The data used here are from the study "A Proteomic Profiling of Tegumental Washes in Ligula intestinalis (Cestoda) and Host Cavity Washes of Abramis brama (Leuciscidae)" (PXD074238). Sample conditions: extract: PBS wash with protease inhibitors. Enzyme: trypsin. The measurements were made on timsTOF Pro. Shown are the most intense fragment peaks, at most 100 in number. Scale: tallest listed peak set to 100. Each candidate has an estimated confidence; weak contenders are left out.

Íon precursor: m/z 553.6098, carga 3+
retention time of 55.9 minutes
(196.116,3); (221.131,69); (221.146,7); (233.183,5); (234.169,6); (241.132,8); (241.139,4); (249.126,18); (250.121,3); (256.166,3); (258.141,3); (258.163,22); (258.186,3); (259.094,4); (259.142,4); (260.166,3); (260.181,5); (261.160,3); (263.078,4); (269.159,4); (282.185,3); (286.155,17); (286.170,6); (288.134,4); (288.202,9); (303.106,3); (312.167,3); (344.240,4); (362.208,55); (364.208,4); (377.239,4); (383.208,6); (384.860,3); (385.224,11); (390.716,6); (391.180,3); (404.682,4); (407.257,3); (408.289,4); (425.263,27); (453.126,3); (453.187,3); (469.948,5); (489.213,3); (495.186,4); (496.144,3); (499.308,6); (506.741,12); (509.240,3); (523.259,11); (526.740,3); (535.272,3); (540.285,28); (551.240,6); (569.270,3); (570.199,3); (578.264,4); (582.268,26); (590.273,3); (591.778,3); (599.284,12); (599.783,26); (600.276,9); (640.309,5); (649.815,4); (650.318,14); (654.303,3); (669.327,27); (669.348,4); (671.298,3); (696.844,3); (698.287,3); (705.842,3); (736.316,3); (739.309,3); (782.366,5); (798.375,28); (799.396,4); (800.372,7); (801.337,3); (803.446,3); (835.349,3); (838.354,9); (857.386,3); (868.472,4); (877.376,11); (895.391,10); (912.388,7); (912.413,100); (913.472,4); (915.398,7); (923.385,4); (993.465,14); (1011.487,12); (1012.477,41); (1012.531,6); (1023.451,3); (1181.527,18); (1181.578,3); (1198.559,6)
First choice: unassigned